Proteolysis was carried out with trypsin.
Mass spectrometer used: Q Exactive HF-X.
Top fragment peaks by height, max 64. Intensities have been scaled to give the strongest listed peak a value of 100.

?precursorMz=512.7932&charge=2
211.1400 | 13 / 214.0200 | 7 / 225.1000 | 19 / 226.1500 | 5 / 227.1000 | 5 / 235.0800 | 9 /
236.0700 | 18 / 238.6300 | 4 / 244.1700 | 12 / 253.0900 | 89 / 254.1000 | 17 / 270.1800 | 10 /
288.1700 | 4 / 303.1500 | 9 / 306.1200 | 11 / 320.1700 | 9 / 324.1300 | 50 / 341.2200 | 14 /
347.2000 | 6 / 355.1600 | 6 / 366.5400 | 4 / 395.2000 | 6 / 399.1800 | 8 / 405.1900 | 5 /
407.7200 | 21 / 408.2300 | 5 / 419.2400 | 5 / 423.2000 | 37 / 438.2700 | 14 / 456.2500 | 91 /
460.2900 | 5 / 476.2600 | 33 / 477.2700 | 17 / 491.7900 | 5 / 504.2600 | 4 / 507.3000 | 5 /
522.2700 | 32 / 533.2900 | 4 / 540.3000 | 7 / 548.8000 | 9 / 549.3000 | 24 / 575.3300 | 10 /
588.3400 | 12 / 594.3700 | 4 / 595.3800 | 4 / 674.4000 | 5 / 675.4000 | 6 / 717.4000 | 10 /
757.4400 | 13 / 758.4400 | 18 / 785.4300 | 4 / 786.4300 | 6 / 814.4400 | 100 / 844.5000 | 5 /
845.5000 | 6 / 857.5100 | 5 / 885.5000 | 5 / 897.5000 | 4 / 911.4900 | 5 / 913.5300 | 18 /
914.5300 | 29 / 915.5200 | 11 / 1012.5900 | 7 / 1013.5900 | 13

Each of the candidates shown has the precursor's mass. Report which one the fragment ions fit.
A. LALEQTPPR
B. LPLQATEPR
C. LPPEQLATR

LPPEQLATR (C). Per candidate, the matched b and y ions number 2 for A, 5 for B and 9 for C.

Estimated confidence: firm
Fragment annotation: 347.2000 [y3]; 460.2900 [y4]; 588.3400 [y5]; 717.4000 [y6]; 814.4400 [y7]; 407.7200 [y7^2]; 911.4900 [y8]; 456.2500 [y8^2]; 211.1400 [b2]; 355.1600 [int. PEQ]